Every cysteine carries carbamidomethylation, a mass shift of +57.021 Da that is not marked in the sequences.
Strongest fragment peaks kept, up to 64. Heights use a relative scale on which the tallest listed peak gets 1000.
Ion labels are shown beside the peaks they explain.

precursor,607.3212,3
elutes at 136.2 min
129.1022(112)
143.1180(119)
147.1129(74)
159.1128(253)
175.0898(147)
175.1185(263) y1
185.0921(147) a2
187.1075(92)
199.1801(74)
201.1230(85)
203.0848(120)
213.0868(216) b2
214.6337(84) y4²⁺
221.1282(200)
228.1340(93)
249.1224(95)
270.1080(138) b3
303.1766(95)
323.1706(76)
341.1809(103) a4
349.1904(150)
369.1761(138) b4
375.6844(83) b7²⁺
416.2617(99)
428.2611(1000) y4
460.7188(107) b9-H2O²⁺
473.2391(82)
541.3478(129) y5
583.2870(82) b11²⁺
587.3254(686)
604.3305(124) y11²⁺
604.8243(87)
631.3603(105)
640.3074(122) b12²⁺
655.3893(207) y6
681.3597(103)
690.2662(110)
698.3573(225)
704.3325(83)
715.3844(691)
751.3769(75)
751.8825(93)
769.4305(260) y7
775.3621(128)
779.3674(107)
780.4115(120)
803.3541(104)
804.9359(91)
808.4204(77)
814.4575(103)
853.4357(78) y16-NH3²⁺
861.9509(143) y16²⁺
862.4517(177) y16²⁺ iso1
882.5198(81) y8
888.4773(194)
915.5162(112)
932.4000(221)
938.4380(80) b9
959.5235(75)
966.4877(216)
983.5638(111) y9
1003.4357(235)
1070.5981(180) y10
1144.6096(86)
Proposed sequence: PDGVIMHSTINNLPVGR
Estimated confidence: confident, 99%
Other candidates: none found
Mods: none
Precursor error: +0.4 ppm
Explained intensity: 40%
Bond coverage: 13 of 16
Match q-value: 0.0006
Observed mass: 1818.942 Da
Peptide ends: one end was not made by the enzyme

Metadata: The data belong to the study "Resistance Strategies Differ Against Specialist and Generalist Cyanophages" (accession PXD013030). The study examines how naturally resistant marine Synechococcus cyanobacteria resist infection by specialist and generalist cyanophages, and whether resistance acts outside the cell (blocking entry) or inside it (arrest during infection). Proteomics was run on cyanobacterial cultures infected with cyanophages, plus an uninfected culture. Cleavage enzyme: trypsin. MS2 spectra: HCD, acquired on Q Exactive.